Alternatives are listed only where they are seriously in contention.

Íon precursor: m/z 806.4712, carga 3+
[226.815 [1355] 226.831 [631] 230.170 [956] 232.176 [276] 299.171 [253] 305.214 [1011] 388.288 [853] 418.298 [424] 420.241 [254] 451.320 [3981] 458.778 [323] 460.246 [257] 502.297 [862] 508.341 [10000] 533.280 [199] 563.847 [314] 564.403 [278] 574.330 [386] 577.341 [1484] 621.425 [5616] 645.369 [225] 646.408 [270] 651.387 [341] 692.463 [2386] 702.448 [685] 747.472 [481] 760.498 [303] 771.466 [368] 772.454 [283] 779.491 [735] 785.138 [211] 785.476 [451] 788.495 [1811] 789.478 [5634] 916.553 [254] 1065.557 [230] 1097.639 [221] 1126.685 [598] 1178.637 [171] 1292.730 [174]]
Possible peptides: {"(tmtpro)-DLLM(ox)SGAGLLPLHSQLK(tmtpro)": "very high"}
Mods: a TMTpro tag on the N-terminus, oxidation on M4 and a TMTpro tag on K17
Protein match: Uncharacterized protein (Bd2852, Q6MJC8)
Taxon: Bdellovibrio bacteriovorus
Stretches of unproven order: M4-G8, P11-L12
Peak annotations:
- y_1, 451.32
- y_2, 564.40
- y_3, 692.46
- y_4, 779.49
- y_5, 916.55
- y_5++, 458.78
- y_7, 1126.69
- y_7++, 563.85
- b_1, 420.24
- b_3, 646.41
- b_8, 1065.56
- b_9, 1178.64
- precursor-CH4SO+++, 785.14
- internal-GAGL, 299.17
- cleaved tag, 305.21
- precursor-CH4SO+++ iso1, 785.48

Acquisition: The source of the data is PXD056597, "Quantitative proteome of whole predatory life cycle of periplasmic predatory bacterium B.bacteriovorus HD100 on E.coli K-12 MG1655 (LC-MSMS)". This sample is of Bdellovibrio bacteriovorus HD100 origin. Recorded for this sample: strain: HD100 and K-12 MG1655; material: cell pellet; genotype: wild type; medium: Ca/HEPES buffer. Proteins were digested with trypsin. Mass spectrometer used: Orbitrap Fusion Lumos.